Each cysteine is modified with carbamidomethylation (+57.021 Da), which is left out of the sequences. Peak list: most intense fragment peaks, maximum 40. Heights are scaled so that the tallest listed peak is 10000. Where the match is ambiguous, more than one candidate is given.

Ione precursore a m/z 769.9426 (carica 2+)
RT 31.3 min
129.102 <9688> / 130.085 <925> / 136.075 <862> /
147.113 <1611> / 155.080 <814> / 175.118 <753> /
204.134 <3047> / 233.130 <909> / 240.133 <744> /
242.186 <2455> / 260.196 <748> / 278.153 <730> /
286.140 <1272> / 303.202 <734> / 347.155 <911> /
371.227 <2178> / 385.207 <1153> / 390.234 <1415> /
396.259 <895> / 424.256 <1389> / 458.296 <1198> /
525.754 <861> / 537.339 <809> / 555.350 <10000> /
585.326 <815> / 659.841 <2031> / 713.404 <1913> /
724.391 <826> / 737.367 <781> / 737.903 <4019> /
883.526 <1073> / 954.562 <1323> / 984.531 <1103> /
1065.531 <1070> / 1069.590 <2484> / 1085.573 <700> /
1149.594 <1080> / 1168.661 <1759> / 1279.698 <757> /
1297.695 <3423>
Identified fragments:
147.113: y1 +K
260.196: y2 +L
458.296: y4 +PT
555.350: y5 +P
883.526: y8 +TNL
954.562: y9 +A
1069.590: y10 +D
1168.661: y11 +V
1297.695: y12 +E
713.404: y13(2+) +K
242.186: b2 +IK
371.227: b3 +E
585.326: b5 +VD
984.531: b9
1279.698: b12 +PPT
129.102: y1-H2O
130.085: y1-NH3
537.339: y5-H2O
286.140: internal-VDA
Candidate: IKEVDATNLPPTLK
Confidence: almost certain
Competing matches: none
Mods: none | Precursor mass error: -0.6 ppm | Cleavages seen: 10 of 13 | Order not fixed by the main ion series: T7-L9, P11-T12

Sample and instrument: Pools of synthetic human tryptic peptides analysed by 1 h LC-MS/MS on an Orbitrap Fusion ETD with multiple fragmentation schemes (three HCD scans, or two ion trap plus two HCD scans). Sample details: run type: standard. Peptides were fragmented with HCD. The sample consists of synthetic peptides.